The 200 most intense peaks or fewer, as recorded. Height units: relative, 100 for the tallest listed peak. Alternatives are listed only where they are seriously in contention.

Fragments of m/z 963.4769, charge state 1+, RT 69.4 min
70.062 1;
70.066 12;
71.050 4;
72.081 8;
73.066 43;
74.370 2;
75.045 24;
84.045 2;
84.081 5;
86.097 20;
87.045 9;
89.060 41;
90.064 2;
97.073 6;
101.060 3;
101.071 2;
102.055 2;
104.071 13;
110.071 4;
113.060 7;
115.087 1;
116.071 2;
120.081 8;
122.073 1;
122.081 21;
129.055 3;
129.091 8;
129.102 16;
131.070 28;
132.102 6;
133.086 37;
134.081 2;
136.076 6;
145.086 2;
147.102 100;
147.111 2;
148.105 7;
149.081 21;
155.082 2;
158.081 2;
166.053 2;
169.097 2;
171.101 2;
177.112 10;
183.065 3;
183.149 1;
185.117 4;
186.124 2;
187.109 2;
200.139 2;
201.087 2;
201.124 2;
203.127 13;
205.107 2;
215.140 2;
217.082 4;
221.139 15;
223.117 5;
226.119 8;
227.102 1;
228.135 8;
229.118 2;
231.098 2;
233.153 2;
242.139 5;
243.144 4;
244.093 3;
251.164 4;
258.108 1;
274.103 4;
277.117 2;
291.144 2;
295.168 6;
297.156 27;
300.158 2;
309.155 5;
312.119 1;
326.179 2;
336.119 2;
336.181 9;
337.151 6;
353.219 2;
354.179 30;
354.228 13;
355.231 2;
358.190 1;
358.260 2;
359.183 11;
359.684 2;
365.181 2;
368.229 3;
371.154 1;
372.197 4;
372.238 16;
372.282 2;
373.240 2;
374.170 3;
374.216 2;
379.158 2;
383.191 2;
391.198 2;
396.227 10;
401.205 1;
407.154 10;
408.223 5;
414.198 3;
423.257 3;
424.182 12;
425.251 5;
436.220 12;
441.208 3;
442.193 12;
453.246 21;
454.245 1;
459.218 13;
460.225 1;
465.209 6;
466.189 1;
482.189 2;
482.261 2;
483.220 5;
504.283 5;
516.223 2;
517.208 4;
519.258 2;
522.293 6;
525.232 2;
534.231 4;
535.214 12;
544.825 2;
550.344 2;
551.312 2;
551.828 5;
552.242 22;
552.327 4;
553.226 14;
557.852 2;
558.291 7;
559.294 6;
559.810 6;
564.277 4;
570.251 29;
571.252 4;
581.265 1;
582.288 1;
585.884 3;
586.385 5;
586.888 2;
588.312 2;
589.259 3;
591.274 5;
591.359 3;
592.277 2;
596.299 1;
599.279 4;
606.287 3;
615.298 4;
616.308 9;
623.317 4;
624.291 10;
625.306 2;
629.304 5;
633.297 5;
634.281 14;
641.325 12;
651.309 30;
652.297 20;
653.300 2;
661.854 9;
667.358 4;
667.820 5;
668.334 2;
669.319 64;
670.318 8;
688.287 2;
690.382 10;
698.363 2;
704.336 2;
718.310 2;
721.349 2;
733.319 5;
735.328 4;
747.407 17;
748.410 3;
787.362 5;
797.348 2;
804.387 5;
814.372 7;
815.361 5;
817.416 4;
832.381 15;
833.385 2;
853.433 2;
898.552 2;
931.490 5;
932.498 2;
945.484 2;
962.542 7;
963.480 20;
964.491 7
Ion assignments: y1 (132.102); y2 (295.168); y4 (522.293); y6 (690.382); y7 (747.407); b2 (217.082); b3 (274.103); b4 (371.154); b5 (442.193); b6 (570.251); b7 (669.319); b8 (832.381); y4-H2O (504.283); b5-H2O (424.182); b6-H2O (552.242); b6-NH3 (553.226); b7-H2O (651.309); b7-NH3 (652.297); b8-H2O (814.372); b8-NH3 (815.361); a5 (414.198); a7 (641.325); a8 (804.387); prec (963.480); internal GPA (226.119); internal PAQ (297.156); internal GPAQ (354.179); internal QVY (391.198); internal PAQV (396.227); imm(P) (70.066); imm(V) (72.081); imm(E-H2O) (84.045); imm(L/I) (86.097); imm(Q) (101.071); imm(E) (102.055); imm(Y) (136.076); b6 isotope (571.252); b7-NH3 isotope (653.300); b7 isotope (670.318); y7 isotope (748.410); b8 isotope (833.385); prec isotope (964.491)
Plausible peptides:
* SEGPAQVYL (prob. 0.99)
Modified residues: none
Formula: C43H66N10O15
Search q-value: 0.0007
Source protein: Glutamate-rich WD repeat-containing protein 1 (GRWD1, Q9BQ67)
Position in protein: 26-34
Organism: Homo sapiens

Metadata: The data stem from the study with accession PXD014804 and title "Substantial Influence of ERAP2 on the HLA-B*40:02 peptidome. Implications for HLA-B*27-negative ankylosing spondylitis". Biological source: Homo sapiens. The peptides were measured without protease digestion. The instrument in this experiment was Q Exactive; ions were fragmented by HCD.